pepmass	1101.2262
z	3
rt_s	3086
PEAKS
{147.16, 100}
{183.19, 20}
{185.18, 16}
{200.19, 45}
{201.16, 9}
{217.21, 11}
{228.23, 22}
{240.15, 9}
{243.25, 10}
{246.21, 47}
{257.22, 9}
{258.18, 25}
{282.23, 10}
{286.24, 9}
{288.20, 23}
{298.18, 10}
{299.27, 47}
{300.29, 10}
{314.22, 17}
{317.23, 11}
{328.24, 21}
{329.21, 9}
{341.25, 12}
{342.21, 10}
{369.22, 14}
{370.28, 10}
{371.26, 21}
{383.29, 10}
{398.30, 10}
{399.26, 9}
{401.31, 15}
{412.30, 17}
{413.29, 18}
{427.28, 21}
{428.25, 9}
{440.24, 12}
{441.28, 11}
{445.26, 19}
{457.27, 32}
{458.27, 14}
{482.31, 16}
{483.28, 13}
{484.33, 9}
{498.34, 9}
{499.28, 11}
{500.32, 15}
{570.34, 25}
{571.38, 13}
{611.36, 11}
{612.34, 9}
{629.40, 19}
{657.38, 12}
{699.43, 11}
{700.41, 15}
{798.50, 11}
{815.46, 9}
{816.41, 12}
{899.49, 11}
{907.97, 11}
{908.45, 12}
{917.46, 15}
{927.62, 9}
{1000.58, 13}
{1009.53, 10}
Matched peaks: y1 at 147.16; b2 at 200.19; y2-H2O at 228.23; y2 at 246.21; y3-H2O at 299.27; y3 at 317.23; b3 at 328.24; y4-H2O at 427.28; b4-NH3 at 440.24; y4 at 445.26; b4 at 457.27; b5 at 570.34; b6 or y6 at 657.38; b8 at 815.46; b9-NH3 at 899.49
Proposed sequence: AQQELSSATTEEDKAAATIAIEVSEALVQAVQ
Confidence in the match: highly likely, 90%
Modified residues: none
Elemental formula: C139H233N37O55
Theoretical neutral mass: 3300.6573 Da
Precursor error: -0.2 ppm
Explained intensity: 41%
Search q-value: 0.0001
Residues whose order the peaks leave open: A1-Q2, S6-A8, T9-V28

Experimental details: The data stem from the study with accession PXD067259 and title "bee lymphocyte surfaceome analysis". The sample originates from Apis mellifera. Hemolymph hemocytes pelleted, washed with EDTA-DPBS or EDTA-ABC, cell-surface shaving with trypsin 1 h at 37°C, supernatant further digested 16 h, Omix tip cleanup; nano LC (uPAC column) on Orbitrap Exploris 240, 60 min DDA shotgun. The sample: material: hemocytes; extract: cell-surface tryptic shaving peptides. Digested with trypsin. These are HCD spectra acquired on Orbitrap Exploris 240. Fragment m/z values are accurate only to about 0.5.